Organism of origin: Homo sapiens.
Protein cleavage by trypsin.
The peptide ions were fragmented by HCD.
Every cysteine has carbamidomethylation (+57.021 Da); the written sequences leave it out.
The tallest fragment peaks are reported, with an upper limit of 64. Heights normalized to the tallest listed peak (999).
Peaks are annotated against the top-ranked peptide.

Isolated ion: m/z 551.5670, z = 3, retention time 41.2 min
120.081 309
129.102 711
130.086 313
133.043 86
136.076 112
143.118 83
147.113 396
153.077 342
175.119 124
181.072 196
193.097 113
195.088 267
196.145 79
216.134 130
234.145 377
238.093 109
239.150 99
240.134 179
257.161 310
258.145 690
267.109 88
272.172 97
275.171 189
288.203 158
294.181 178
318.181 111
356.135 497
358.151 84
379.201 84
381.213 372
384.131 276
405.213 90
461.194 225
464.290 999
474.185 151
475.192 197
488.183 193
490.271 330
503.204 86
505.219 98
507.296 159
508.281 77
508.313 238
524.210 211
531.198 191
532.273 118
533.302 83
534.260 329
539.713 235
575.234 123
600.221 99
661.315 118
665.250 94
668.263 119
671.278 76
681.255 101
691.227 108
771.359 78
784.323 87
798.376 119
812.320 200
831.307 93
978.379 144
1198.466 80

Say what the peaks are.
y1 +K 147.113 | y2 +Q 275.171 | y5 +AAD 532.273 | y6 +E 661.315 | y7 +H 798.376 | b1 +[+43.0058]-H 181.072 | b2 +G 238.093 | y1-H2O 129.102 | y1-NH3 130.086 | y2-H2O 257.161 | y2-NH3 258.145 | a1 153.077 | Imm-F 120.081 | Imm-C(cam) 133.043 | Imm-Y 136.076

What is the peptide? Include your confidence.
[+43.0058]-HGYFCFHEAADQK
Conf.: 0.99

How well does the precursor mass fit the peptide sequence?
Calc. m/z 551.5685, error -2.8 ppm.

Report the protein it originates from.
Protein Niban 1 (NIBAN1, Q9BZQ8), residues 173 to 185.

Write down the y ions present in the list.
y1, y2, y5, y6 and y7.